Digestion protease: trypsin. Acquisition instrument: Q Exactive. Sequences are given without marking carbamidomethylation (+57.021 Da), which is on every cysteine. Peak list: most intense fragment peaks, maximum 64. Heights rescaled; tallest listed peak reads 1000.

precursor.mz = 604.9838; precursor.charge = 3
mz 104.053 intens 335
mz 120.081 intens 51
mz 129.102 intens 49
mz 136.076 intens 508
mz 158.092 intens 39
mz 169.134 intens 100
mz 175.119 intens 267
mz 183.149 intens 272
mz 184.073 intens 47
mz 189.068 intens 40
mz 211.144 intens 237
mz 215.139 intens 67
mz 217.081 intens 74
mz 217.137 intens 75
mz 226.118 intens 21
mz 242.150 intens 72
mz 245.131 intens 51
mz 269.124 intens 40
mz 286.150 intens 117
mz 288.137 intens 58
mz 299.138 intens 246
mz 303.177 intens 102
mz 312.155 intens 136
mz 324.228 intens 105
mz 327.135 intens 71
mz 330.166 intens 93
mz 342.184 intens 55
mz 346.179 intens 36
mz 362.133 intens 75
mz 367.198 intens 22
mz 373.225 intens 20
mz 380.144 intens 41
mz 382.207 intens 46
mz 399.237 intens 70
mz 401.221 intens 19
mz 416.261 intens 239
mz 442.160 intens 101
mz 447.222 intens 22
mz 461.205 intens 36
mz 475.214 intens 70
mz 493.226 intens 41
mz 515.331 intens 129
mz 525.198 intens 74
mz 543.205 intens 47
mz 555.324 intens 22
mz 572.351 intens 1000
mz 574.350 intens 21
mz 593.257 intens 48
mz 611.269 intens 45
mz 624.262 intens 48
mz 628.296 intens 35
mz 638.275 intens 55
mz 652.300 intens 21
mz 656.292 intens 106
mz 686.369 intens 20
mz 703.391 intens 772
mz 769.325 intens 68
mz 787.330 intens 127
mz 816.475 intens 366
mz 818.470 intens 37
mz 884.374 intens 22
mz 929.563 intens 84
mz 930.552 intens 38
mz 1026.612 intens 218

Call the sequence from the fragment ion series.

From precursor m/z 604.9838 and charge 3+, the neutral mass comes to 1811.930 Da.

y-ion ladder, read starting at the C-terminus, from H2O plus a proton (19.018):
y1 175.119: +156.101 = R
y2 303.177: +128.058 = Q
y3 416.261: +113.084 = L/I
y4 515.331: +99.070 = V
y5 572.351: +57.020 = G
y6 703.391: +131.040 = M
y7 816.475: +113.084 = L/I
y8 929.563: +113.088 = L/I
y9 1026.612: +97.049 = P
Step from the last y ion to MH+: 786.32 = a gap that this step does not resolve

b-ion series, N-terminus onward, starting at 1.007 (a proton):
b2 327.135: +326.128 = perhaps Y + Y
b3 442.160: +115.025 = D
b4 543.205: +101.045 = T
b5 656.292: +113.087 = L/I
b6 787.330: +131.038 = M

Putting the steps together: [gap 326.128]DTLMPLLMGVLQR. This is not a full sequence. Mass does not tell L from I, so L stands for either.

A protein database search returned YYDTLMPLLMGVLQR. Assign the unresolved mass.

The gap of 326.128 is YY, calculated 326.127.
Its calculated mass is 1811.931 Da, and the precursor gives 1811.930.

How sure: very strong, 99%
Ion assignments: 104.053 (imm M); 136.076 (imm Y); 158.092 (y(1)-NH3); 175.119 (y(1)); 183.149 (int PL-CO); 189.068 (int MG); 211.144 (int PL); 215.139 (int TL); 217.081 (int DT); 217.137 (int LM-CO); 242.150 (int LQ); 245.131 (int LM); 286.150 (y(2)-NH3); 288.137 (int MGV); 299.138 (a(2)); 303.177 (y(2)); 312.155 (int DTL-H2O); 324.228 (int PLL); 327.135 (b(2)); 330.166 (int DTL); 342.184 (int LMP); 346.179 (int TLM); 362.133 (int YDT-H2O); 380.144 (int YDT); 399.237 (y(3)-NH3); 401.221 (int LMGV); 416.261 (y(3)); 442.160 (b(3)); 461.205 (int DTLM); 493.226 (int YDTL); 515.331 (y(4)); 525.198 (b(4)-H2O); 543.205 (b(4)); 555.324 (y(5)-NH3); 572.351 (y(5)); 628.296 (a(5)); 638.275 (b(5)-H2O); 656.292 (b(5)); 686.369 (y(6)-NH3); 703.391 (y(6)); 769.325 (b(6)-H2O); 787.330 (b(6)); 816.475 (y(7)); 929.563 (y(8)); 1026.612 (y(9))